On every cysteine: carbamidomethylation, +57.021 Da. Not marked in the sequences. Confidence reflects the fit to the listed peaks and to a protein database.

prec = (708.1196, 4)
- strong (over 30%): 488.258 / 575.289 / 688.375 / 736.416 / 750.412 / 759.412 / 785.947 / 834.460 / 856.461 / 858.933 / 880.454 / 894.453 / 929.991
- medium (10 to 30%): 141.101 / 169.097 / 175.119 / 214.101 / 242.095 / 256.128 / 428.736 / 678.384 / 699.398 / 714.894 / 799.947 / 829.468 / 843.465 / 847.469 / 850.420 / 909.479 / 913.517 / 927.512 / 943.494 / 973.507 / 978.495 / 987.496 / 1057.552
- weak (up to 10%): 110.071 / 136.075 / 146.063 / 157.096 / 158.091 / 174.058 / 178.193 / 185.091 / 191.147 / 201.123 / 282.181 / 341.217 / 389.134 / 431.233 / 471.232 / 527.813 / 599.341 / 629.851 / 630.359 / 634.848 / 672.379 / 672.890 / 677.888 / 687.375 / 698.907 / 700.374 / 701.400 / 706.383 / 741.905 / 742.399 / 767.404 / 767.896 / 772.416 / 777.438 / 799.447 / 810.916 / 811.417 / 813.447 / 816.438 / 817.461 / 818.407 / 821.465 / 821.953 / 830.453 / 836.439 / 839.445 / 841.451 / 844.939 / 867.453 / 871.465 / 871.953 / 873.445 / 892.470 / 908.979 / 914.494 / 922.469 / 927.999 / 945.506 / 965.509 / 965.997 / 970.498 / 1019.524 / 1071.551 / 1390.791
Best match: (ac)-MDPSAALHRRPAGGSLGAVSPALSGGQAR (strong)
Molecular formula: C118H197N41O38S
Monoisotopic mass: 2828.4464 Da
Error: +1.0 ppm
Bonds covered: 11 of 28
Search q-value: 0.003
Species: Mus musculus
Fragment ions: Imm-H at 110.071 | a1 at 146.063 | y1-NH3 at 158.091 | b1 at 174.058 | y1 at 175.119 | int PSA at 256.128 | int PAL at 282.181 | int LGAV at 341.217 | y9(2+) at 428.736 | y4 at 431.233 | y5-NH3 at 471.232 | y5 at 488.258 | y6 at 575.289 | y7 at 688.375 | y8 at 759.412 | y9-NH3 at 839.445 | b17-NH3(2+) at 850.420 | y9 at 856.461 | b17(2+) at 858.933 | b18(2+) at 894.453 | y10 at 943.494 | b20-H2O(2+) at 978.495 | b20(2+) at 987.496 | b22(2+) at 1071.551

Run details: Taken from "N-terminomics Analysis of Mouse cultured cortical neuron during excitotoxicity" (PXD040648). This one is from Mus musculus. The study asks which neuronal proteins are proteolytically processed during glutamate-induced excitotoxicity, using N-terminomics (TAILS) on cultured mouse cortical neurons. Untreated neurons and neurons treated with 100 µM glutamate, with or without 20 µM calpeptin, for 30 or 240 min were differentially dimethyl-labelled and combined 1:1, in three biological replicates. These runs appear to be fractions of a calpeptin plus glutamate, 240 min, replicate 3 mix. Experimental condition: strain: C57BL/6; material: primary cortical neurons (embryonic, 7 days in vitro); medium: neurobasal medium with B27; extract: N-terminal peptide enrichment (TAILS); fraction: fraction 2. Peptides were produced with trypsin as the protease. The mass spectrometer used was LTQ Orbitrap, with HCD as the fragmentation method.